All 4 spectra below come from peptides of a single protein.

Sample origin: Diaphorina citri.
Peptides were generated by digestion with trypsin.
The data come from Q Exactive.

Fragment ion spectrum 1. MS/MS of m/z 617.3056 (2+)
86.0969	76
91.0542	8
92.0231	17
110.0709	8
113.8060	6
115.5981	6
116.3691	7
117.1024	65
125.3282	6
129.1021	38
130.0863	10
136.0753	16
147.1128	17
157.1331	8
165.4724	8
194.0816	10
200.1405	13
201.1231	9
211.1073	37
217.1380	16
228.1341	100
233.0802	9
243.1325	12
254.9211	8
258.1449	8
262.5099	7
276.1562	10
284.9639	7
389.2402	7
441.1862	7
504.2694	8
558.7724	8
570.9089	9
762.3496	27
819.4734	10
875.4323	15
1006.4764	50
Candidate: VQMIEEDLEK
Match confidence: 0.99
Peak labels: 86.0969 immonium L/I; 129.1021 y1-H2O; 130.0863 y1-NH3; 147.1128 y1; 200.1405 a2; 211.1073 b2-NH3; 228.1341 b2; 243.1325 internal-IE; 258.1449 y2-H2O; 276.1562 y2; 389.2402 y3; 504.2694 y4; 558.7724 y9-H2O^2; 762.3496 y6; 875.4323 y7; 1006.4764 y8

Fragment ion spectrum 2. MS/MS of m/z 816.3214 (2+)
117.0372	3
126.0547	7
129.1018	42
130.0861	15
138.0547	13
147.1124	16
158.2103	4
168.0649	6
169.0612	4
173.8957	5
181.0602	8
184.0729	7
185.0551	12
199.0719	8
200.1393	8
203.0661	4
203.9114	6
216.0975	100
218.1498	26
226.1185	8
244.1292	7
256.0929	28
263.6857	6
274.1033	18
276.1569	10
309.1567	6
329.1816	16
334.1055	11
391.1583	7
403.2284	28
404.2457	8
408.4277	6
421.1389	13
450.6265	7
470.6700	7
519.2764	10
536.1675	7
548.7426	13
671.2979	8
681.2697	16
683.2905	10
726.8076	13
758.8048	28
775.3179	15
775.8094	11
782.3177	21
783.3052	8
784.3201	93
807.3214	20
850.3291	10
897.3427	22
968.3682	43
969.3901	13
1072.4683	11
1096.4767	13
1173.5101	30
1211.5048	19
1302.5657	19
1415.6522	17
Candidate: DSAM(ox)DKADTC(mmts)EGQAK
Match confidence: 0.99
Peak labels: 129.1018 y1-H2O; 130.0861 y1-NH3; 147.1124 y1; 185.0551 b2-H2O; 200.1393 y2-H2O; 203.0661 b2; 218.1498 y2; 244.1292 internal-DK; 256.0929 b3-H2O; 274.1033 b3; 329.1816 y3-NH3; 334.1055 internal-AM(ox)D; 403.2284 y4; 421.1389 b4; 536.1675 b5; 548.7426 y10^2; 671.2979 b7-CH4SO; 681.2697 y6; 726.8076 y14-CH4SO^2; 758.8048 y14^2; 782.3177 y7; 784.3201 p-CH4SO^2; 807.3214 p-H2O^2; 850.3291 b8; 897.3427 y8; 1096.4767 y10; 1211.5048 y11

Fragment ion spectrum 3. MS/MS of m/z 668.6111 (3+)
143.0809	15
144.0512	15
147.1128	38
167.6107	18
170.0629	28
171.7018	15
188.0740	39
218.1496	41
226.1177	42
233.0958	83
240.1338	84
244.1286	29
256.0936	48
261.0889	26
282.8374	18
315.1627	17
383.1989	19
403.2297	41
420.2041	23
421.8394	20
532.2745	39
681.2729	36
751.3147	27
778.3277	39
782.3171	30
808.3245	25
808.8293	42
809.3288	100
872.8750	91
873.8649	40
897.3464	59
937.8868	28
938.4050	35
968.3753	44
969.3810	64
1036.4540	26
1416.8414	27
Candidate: MEKDSAMDKADTC(mmts)EGQAK
Match confidence: 0.99
Peak labels: 147.1128 y1; 218.1496 y2; 233.0958 a2; 261.0889 b2; 403.2297 y4; 532.2745 y5; 681.2729 y6; 782.3171 y7; 808.3245 y15^2; 808.8293 y15^2+i; 897.3464 y8; 968.3753 y9; 1036.4540 b9

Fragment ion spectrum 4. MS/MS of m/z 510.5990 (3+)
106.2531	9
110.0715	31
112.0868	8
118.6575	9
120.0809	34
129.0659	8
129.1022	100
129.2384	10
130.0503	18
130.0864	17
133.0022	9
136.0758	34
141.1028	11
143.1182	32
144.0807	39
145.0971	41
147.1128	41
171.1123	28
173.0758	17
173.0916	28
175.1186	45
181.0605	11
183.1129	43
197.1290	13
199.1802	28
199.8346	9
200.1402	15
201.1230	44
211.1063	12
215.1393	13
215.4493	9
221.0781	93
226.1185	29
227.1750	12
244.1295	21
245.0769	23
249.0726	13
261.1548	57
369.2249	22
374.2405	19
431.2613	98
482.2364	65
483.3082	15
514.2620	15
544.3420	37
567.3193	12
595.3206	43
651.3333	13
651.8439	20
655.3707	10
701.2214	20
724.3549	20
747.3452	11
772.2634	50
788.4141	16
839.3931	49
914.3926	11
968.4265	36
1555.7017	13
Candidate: EVDRLEDELGLNK
Match confidence: 0.99
Peak labels: 112.0868 immonium R-NH3; 129.1022 y1-H2O; 130.0864 y1-NH3; 147.1128 y1; 201.1230 a2; 211.1063 b2-H2O; 244.1295 y2-NH3; 261.1548 y2; 374.2405 y3; 431.2613 y4; 482.2364 b4-H2O; 514.2620 internal-DRLE; 544.3420 y5; 595.3206 b5-H2O; 651.3333 y11^2; 655.3707 y6-H2O; 724.3549 b6-H2O; 788.4141 y7; 839.3931 b7-H2O; 968.4265 b8-H2O

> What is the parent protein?
Tropomyosin-1 isoform X1 (LOC103507752, A0A1S4EA30).

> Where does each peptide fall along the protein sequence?
MEKDSAMDKADTCEGQAK (13-30), DSAMDKADTCEGQAK (16-30), VQMIEEDLEK (92-101), EVDRLEDELGLNK (252-264).

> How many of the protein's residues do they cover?
Residue count: 41 covered of 284 total (14%).